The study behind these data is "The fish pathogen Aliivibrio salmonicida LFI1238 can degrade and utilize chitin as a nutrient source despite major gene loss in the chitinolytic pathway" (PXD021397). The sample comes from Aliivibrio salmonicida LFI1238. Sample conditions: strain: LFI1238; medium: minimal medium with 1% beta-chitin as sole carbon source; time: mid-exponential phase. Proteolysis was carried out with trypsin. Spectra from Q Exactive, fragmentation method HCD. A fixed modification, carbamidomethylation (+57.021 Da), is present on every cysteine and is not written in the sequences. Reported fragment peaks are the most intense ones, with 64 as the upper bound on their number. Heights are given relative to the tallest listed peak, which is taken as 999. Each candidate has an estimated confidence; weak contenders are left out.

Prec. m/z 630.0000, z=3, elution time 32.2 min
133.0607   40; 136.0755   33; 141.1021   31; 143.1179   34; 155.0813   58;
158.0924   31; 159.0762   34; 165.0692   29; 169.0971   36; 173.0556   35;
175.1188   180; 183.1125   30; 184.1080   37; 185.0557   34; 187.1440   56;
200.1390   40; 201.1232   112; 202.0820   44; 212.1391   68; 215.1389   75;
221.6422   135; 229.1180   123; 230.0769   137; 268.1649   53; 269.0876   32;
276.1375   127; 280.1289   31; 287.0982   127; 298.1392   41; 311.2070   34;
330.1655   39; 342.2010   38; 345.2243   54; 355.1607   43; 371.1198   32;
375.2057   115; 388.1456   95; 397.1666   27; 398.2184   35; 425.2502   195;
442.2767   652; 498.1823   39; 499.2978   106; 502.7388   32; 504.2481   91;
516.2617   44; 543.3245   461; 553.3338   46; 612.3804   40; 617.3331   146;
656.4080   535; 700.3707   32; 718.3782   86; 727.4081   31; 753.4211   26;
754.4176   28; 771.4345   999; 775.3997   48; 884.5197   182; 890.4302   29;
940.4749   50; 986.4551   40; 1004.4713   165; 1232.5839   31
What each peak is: 175.1188 y1; 345.2243 y3; 442.2767 y4; 221.6422 y4^2+; 543.3245 y5; 656.4080 y6; 771.4345 y7; 884.5197 y8; 276.1375 b2; 375.2057 b3; 504.2481 b4; 617.3331 b5; 718.3782 b6; 775.3997 b7; 890.4302 b8; 1004.4713 b9; 502.7388 b9^2+; 1232.5839 b11; 158.0924 y1-17; 425.2502 y4-17; 753.4211 y7-18; 212.1391 b2-64; 311.2070 b3-64; 553.3338 b5-64; 700.3707 b6-18; 940.4749 b9-64; 986.4551 b9-18; 155.0813 PG internal; 159.0762 TG internal; 173.0556 GN(+0.98) internal; 187.1440 IT-28 internal; 201.1232 VE-28 internal; 202.0820 N(+0.98)N-28 internal; 215.1389 IT internal; 229.1180 VE internal; 230.0769 N(+0.98)N internal; 268.1649 PGI internal; 287.0982 GN(+0.98)N internal; 330.1655 DIT internal; 342.2010 VEI internal; 388.1456 TGN(+0.98)N internal
Potential peptides:
1. M(+15.99)KVEITGN(+0.98)NIDITPGIR [medium, 80%]
2. M(+15.99)KVEITGNN(+0.98)IDITPGIR [very low, 15%]
The fragments leave the site open.
Protein: Ribosome-associated inhibitor A (raiA, B6EGD2) | Protein positions: 1-17 | Neutral mass: 1886.978 Da